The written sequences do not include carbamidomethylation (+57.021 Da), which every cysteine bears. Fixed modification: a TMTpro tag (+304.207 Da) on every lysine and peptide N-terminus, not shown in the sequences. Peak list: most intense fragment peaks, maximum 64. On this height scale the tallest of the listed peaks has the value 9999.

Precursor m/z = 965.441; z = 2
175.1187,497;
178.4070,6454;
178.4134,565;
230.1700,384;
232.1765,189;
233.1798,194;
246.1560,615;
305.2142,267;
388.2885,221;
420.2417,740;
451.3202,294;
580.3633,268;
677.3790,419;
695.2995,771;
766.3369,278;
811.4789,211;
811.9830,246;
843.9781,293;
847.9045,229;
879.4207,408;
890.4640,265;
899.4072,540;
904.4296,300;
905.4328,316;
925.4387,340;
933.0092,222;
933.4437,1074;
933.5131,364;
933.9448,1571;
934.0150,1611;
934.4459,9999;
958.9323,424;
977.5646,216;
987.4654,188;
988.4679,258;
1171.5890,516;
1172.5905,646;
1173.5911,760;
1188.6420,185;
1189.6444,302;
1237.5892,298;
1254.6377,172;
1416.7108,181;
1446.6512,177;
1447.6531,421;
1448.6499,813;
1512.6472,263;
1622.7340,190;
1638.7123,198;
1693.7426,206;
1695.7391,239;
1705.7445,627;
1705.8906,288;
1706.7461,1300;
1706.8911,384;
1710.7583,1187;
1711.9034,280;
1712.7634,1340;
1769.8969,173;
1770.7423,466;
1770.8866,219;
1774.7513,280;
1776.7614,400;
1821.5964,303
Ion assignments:
y1 +R 175.12
y2 +A 246.16
y8 904.43
b1 +D 420.24
b3 +CD 695.30
b4 +A 766.34
b5 +L 879.42
y9-CH4SO 987.47
y11-CH4SO 1171.59
y13-CH4SO 1446.65
precursor-CH4SO²⁺ 933.44
cleaved tag 305.21
y8 isotope 905.43
precursor-CH4SO²⁺ isotope 933.94
y11-CH4SO isotope 1172.59
y11-CH4SO 2nd isotope 1173.59
Top hit: DCDALM[+15.9949]AGCIQEAR
Confidence: 0.90
Mods: oxidation on M6
Formula: C70[13C]7H129N21[15N]2O28S3
Explained intensity: 21%
Bonds covered: 7 of 13
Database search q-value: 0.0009
From protein: Cyclin-dependent kinase inhibitor 1 (CDKN1A, P38936)
Protein's organism: Homo sapiens
Order not shown by the fragments: C2-D3, A7-E12

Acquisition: Sample: Homo sapiens. Sample conditions: strain: HCT116; material: cell lysate; extract: soluble fraction after 48-58 °C heat gradient; multiplexed treatments: water control, O-acetyl-ADP-ribose, ADP-ribose, nicotinamide, NAD, AMP (1 mM each). Enzyme: trypsin. Instrument and fragmentation method: Orbitrap Fusion Lumos, HCD.